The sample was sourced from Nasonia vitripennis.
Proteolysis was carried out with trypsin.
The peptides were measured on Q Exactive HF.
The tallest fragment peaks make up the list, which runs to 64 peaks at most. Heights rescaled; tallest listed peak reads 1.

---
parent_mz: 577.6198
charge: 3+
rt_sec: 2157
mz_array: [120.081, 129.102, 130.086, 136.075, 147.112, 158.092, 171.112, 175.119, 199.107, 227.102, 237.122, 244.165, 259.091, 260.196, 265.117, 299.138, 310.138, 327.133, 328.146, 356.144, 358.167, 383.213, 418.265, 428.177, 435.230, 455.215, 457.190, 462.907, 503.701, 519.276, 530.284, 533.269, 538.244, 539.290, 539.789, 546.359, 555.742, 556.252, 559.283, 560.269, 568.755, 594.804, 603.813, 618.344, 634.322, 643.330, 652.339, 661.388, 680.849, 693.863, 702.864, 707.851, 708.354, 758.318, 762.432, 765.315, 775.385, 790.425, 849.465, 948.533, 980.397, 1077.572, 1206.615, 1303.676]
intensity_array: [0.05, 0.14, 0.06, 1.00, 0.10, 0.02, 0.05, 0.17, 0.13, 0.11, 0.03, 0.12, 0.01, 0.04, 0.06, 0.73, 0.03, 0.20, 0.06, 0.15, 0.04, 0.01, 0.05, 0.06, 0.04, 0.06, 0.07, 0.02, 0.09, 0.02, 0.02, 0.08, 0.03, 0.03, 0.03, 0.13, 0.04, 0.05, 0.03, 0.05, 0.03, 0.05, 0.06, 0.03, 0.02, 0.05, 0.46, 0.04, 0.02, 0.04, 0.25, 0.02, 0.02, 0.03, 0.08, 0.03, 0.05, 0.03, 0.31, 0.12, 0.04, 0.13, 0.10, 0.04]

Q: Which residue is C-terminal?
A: K, lysine.

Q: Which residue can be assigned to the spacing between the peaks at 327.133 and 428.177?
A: The interval measures 101.044 and matches threonine (T), residue mass 101.048.

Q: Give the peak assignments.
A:
147.112 y1 +K
260.196 y2 +I
418.265 y4 +GT
546.359 y5 +K
661.388 y6 +D
762.432 y7 +T
849.465 y8 +S
948.533 y9 +V
1077.572 y10 +E
539.290 y10^2+
1206.615 y11 +E
603.813 y11^2+
1303.676 y12 +P
652.339 y12^2+
435.230 y12^3+
702.864 y13^2+ +T
327.133 b2 +YY
428.177 b3 +T
129.102 y1-18
130.086 y1-17
530.284 y10-18^2+
594.804 y11-18^2+
643.330 y12-18^2+
693.863 y13-18^2+
775.385 y14-18^2+
299.138 a2
171.112 int TP-28
199.107 int TP
227.102 int PE
237.122 int YT-28
259.091 int EE
265.117 int YT
356.144 int PEE
455.215 int PEEV
457.190 int TPEE
136.075 imm Y
539.789 y10^2+ 13C

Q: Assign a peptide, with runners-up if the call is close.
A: YYTPEEVSTDKGTIK
Probability correct: 0.99
Other contenders: none